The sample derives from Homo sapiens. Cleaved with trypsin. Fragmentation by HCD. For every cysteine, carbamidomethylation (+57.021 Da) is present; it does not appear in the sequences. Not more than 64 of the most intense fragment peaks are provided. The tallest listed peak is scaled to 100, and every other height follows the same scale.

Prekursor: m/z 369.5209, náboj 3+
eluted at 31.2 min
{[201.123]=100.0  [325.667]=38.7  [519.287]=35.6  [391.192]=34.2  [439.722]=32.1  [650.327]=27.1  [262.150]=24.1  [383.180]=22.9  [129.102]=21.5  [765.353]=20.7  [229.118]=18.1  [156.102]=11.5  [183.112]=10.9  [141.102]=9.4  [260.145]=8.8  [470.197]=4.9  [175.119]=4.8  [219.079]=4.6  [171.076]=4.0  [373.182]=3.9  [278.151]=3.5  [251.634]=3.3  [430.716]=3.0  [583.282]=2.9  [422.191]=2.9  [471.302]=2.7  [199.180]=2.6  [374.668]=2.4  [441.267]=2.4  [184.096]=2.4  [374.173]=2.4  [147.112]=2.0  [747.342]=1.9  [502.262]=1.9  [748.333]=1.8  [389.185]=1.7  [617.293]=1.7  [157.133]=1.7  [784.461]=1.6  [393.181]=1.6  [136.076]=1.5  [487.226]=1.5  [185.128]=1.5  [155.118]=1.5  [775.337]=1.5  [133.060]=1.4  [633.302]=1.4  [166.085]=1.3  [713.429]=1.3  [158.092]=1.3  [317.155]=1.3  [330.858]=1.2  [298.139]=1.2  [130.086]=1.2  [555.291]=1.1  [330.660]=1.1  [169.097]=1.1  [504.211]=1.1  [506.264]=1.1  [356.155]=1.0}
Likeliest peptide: DILDMKESR (prob. 0.99)
Theoretical neutral mass: 1105.5438 Da
Intensity explained: 77%
Backbone bonds with an ion: 7 of 8
Measured neutral mass: 1105.541 Da
Fragment ions: y1-NH3 = 158.09 | y1 = 175.12 | a2 = 201.12 | b2 = 229.12 | y4-NH3++ = 251.63 | y4++ = 260.15 | y2 = 262.15 | y5-NH3++ = 317.16 | y5++ = 325.67 | y3-H2O = 373.18 | y6-NH3++ = 374.67 | y6++ = 383.18 | internal MKE = 389.19 | y3 = 391.19 | y7-H2O++ = 430.72 | y7++ = 439.72 | y4-NH3 = 502.26 | internal DMKE = 504.21 | y4 = 519.29 | y5-NH3 = 633.30 | y5 = 650.33 | y6-H2O = 747.34 | y6-NH3 = 748.33 | y6 = 765.35